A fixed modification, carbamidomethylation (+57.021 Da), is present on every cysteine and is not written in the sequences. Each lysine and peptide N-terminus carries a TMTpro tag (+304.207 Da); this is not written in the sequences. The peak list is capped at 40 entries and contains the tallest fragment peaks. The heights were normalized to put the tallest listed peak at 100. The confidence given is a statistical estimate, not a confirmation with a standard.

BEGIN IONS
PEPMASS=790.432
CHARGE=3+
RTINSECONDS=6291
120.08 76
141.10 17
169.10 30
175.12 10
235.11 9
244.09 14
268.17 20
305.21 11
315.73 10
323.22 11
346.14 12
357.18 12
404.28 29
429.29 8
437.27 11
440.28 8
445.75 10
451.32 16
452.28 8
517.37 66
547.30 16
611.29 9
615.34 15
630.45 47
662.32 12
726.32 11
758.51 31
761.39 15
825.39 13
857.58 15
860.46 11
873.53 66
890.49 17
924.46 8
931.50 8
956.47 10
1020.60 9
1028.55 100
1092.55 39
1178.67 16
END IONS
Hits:
1) VILQDFTGVPAVVDFAAM(+15.99)R (0.99)
Modifications: oxidation on M18 | Calculated monoisotopic mass: 2368.2785 Da | Intensity explained: 81% | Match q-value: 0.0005 | Protein's organism: Homo sapiens | Precursor neutral mass: 2368.274 Da | Order taken from the database: T7-G8, P10-A11, F15-M18
Marked peaks: 175.12 [y1], 611.29 [y5], 726.32 [y6], 825.39 [y7], 924.46 [y8], 1092.55 [y10], 404.28 [b1], 517.37 [b2], 630.45 [b3], 758.51 [b4], 873.53 [b5], 1020.60 [b6], 1178.67 [b8], 547.30 [y5-CH4SO], 662.32 [y6-CH4SO], 761.39 [y7-CH4SO], 860.46 [y8-CH4SO], 931.50 [y9-CH4SO], 1028.55 [y10-CH4SO], 141.10 [internal PA-CO], 169.10 [internal PA], 244.09 [internal QD], 268.17 [internal VPA], 357.18 [internal LQD], 120.08 [imm. F], 305.21 [tag ion]

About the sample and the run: The sample is from Homo sapiens. The protein sample was treated with trypsin for digestion. For these measurements the instrument was Orbitrap Exploris 480 and fragmentation was done by HCD.